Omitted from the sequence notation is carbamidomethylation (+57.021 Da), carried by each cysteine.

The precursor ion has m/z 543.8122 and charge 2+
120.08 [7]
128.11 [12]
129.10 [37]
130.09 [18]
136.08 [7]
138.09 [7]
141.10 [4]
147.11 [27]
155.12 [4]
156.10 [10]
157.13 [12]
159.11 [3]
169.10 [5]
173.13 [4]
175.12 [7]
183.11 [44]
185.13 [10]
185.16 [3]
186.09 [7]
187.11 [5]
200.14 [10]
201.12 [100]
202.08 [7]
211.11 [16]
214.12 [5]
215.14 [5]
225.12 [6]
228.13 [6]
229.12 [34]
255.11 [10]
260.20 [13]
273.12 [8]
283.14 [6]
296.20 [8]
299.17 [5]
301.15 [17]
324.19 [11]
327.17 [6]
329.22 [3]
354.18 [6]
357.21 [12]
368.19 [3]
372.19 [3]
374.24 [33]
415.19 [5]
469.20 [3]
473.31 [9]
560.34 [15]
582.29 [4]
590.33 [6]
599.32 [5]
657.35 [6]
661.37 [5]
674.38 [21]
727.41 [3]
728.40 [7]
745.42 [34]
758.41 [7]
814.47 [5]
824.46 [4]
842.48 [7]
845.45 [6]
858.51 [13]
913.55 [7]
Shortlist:
* EVIANSVNLK (0.99)
Modifications: none | Molecular formula: C47H83N13O16 | Precursor mass error: +1.6 ppm | Cleavages seen: 8 of 9 | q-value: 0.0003 | Residues the ladder does not order: E1-V2
Matched peaks: 129.10 is y(1)-H2O, 130.09 is y(1)-NH3, 147.11 is y(1), 157.13 is IA-CO internal, 159.11 is SV-CO internal, 169.10 is SV-H2O internal, 185.13 is IA internal, 186.09 is AN internal, 187.11 is SV internal, 200.14 is NL-CO internal, 201.12 is a(2), 202.08 is NS internal, 211.11 is b(2)-H2O, 214.12 is VN internal, 228.13 is NL internal, 229.12 is b(2), 255.11 is ANS-H2O internal, 260.20 is y(2), 273.12 is ANS internal, 283.14 is NSV-H2O internal, 299.17 is IAN internal, 301.15 is NSV internal, 324.19 is b(3)-H2O, 357.21 is y(3)-NH3, 372.19 is ANSV internal, 374.24 is y(3), 415.19 is NSVN internal, 473.31 is y(4), 560.34 is y(5), 657.35 is y(6)-NH3, 674.38 is y(6), 727.41 is y(7)-H2O, 728.40 is y(7)-NH3, 745.42 is y(7), 858.51 is y(8)

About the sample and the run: The sample was taken from Treponema denticola ATCC 35405. The sample: strain: ATCC 35405. Digest: trypsin. How were the spectra acquired? On Q Exactive, using HCD.